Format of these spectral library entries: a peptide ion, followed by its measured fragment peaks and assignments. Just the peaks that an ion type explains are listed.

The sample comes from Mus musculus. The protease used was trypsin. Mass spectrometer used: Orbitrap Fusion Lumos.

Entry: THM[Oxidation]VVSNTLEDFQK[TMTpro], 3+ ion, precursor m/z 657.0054
110.071[0.209] [immonium H]
120.081[0.369] [immonium F]
239.113[0.220] [b2]
281.679[0.070] [y2-NH3++]
305.214[0.427] [whole tag]
322.151[0.109] [b3-CH4SO]
346.179[0.046] [internal-M[Oxidation]VV]
386.149[0.236] [b3]
451.319[1.000] [y1]
485.217[0.247] [b4]
520.287[0.073] [b5-CH4SO]
561.368[0.048] [y2-H2O]
562.351[0.217] [y2-NH3]
579.378[0.268] [y2]
584.285[0.241] [b5]
671.317[0.065] [b6]
726.446[0.093] [y3]
785.360[0.083] [b7]
841.472[0.081] [y4]
868.396[0.214] [b8-H2O]
886.407[0.202] [b8]
970.514[0.052] [y5]
Chance of being right: 0.99

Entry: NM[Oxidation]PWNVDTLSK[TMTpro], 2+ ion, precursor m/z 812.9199
159.091[0.325] [immonium W]
198.087[0.135] [b2-CH4SO]
245.058[0.168] [b2-NH3]
262.085[0.470] [b2]
295.139[0.139] [b3-CH4SO]
305.214[0.228] [whole tag]
359.138[0.058] [b3]
398.181[1.000] [internal-PWN]
431.173[0.048] [internal-M[Oxidation]PW]
451.319[0.571] [y1]
497.250[0.150] [internal-PWNV]
538.351[0.916] [y2]
612.276[0.068] [internal-PWNVD]
651.434[0.429] [y3]
734.473[0.044] [y4-H2O]
752.482[0.482] [y4]
849.500[0.117] [y5-H2O]
867.509[0.607] [y5]
966.575[0.193] [y6]
1063.599[0.053] [y7-NH3]
1080.618[0.259] [y7]
Chance of being right: 0.99

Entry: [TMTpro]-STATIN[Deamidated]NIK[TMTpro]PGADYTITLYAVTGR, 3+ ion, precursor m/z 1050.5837
136.075[0.052] [immonium Y]
158.092[0.037] [y1-NH3]
175.118[0.089] [y1]
187.144[0.030] [internal-TI-CO]
215.138[0.032] [internal-TI]
226.118[0.035] [internal-PGA]
305.214[0.279] [whole tag]
316.161[0.045] [y3-NH3]
333.187[0.055] [y3]
341.145[0.108] [internal-PGAD]
364.251[0.050] [a1]
392.246[0.160] [b1]
432.255[0.046] [y4]
493.293[0.087] [b2]
503.293[0.087] [y5]
504.208[0.049] [internal-PGADY]
536.335[0.044] [a3]
546.319[0.037] [b3-H2O]
564.330[0.183] [b3]
605.255[0.037] [internal-PGADYT]
637.383[0.041] [a4]
647.367[0.096] [b4-H2O]
660.436[0.081] [internal-NIK[TMTpro]]
665.378[0.217] [b4]
666.356[0.064] [y6]
750.465[0.043] [a5]
760.450[0.062] [b5-H2O]
775.465[0.081] [internal-N[Deamidated]NIK[TMTpro]]
778.462[0.109] [b5]
779.442[0.061] [y7]
880.487[0.093] [y8]
893.488[0.233] [b6]
993.566[0.029] [y9]
994.571[0.034] [y9 isotope]
1007.529[0.120] [b7]
1094.618[0.091] [y10]
1120.614[0.070] [b8]
1257.681[0.509] [y11]
1372.708[0.075] [y12]
1500.761[0.093] [y14]
1524.919[0.060] [a9]
1552.917[0.227] [b9]
1597.818[1.000] [y15]
2030.119[0.042] [y16]
2257.246[0.052] [y18]
Chance of being right: 0.99

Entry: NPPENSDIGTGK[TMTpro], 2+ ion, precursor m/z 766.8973
184.108[0.238] [a2]
195.076[0.063] [b2-NH3]
195.112[0.099] [internal-PP]
199.107[0.143] [internal-PE-CO]
202.082[0.067] [internal-NS]
227.102[0.225] [internal-PE]
291.145[0.049] [b3-H2O]
292.129[0.095] [b3-NH3]
305.214[0.203] [whole tag]
324.154[0.094] [internal-PPE]
341.145[0.177] [internal-PEN]
421.171[0.066] [b4-NH3]
428.175[0.048] [internal-PENS]
438.198[0.125] [b4]
451.319[0.202] [y1]
508.341[0.471] [y2]
525.228[0.053] [internal-PPENS]
543.203[0.221] [internal-PENSD]
609.388[0.298] [y3]
622.246[0.056] [b6-NH3]
640.256[0.243] [internal-PPENSD]
648.398[0.091] [y4-H2O]
666.410[1.000] [y4]
709.875[0.165] [y11++]
761.483[0.056] [y5-H2O]
779.493[0.261] [y5]
894.520[0.110] [y6]
981.552[0.138] [y7]
1095.594[0.112] [y8]
1224.642[0.052] [y9]
1321.690[0.106] [y10]
Chance of being right: 0.99

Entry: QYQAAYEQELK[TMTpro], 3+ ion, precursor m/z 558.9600
136.075[0.411] [immonium Y]
200.102[0.036] [internal-QA]
240.097[0.113] [internal-EQ-H2O]
258.108[0.078] [internal-EQ]
265.118[0.046] [internal-YE-CO]
271.139[0.059] [internal-QAA]
275.102[0.065] [b2-NH3]
292.128[0.120] [b2]
293.113[0.060] [internal-YE]
305.214[0.172] [whole tag]
363.165[0.057] [internal-YQA]
402.176[0.094] [b3-H2O]
403.160[0.251] [b3-NH3]
420.187[0.085] [b3]
434.202[0.049] [internal-YQAA]
451.319[1.000] [y1]
473.213[0.074] [b4-H2O]
474.197[0.169] [b4-NH3]
491.224[0.049] [b4]
544.250[0.078] [b5-H2O]
545.234[0.075] [b5-NH3]
562.260[0.081] [b5]
564.403[0.351] [y2]
675.433[0.045] [y3-H2O]
693.444[0.092] [y3]
725.323[0.029] [b6]
804.477[0.036] [y4-NH3]
836.353[0.028] [b7-H2O]
Chance of being right: 0.99

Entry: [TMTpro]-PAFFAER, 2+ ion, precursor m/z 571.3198
120.081[0.575] [immonium F]
158.092[0.186] [y1-NH3]
175.119[1.000] [y1]
287.135[0.083] [y2-NH3]
305.214[0.400] [whole tag]
358.172[0.100] [y3-NH3]
375.198[0.091] [y3]
445.309[0.082] [a2]
473.304[0.356] [b2]
522.266[0.102] [y4]
592.376[0.151] [a3]
620.372[0.634] [b3]
669.335[0.102] [y5]
739.444[0.090] [a4]
767.440[0.275] [b4]
838.477[0.129] [b5]
1141.631[0.998] [p]
Chance of being right: 0.98